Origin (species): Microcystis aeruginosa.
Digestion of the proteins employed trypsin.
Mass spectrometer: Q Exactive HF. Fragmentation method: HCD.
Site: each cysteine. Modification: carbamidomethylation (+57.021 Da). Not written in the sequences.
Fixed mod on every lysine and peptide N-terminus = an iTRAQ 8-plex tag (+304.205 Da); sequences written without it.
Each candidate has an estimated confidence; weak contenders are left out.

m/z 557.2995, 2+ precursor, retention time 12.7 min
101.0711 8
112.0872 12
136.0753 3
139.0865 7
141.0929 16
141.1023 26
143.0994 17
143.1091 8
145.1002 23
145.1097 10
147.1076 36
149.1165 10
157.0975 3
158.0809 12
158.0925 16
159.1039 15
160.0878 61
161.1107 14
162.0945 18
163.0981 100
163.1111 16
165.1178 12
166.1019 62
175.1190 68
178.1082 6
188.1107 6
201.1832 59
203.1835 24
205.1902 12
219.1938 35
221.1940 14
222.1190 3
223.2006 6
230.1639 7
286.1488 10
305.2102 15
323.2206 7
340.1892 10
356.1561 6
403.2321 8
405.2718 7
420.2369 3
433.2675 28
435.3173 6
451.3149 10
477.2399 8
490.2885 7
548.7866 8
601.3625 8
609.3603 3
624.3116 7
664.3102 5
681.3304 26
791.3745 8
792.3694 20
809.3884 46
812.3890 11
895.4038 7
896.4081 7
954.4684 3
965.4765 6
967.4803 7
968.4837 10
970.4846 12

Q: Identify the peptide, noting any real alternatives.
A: QGFSSQR - 90%

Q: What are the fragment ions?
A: Q immonium 101.0711; R-NH3 immonium 112.0872; y(1)-NH3 158.0925; y(1) 175.1190; y(2)-NH3 286.1488; cleaved tag 305.2102; a(1) 405.2718; b(1) 433.2675; y(4) 477.2399; b(2) 490.2885; precursor-NH3^2 548.7866; a(3) 609.3603; y(5) 624.3116; y(6)-NH3 664.3102; y(6) 681.3304

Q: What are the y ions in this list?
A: y1, y4, y5 and y6.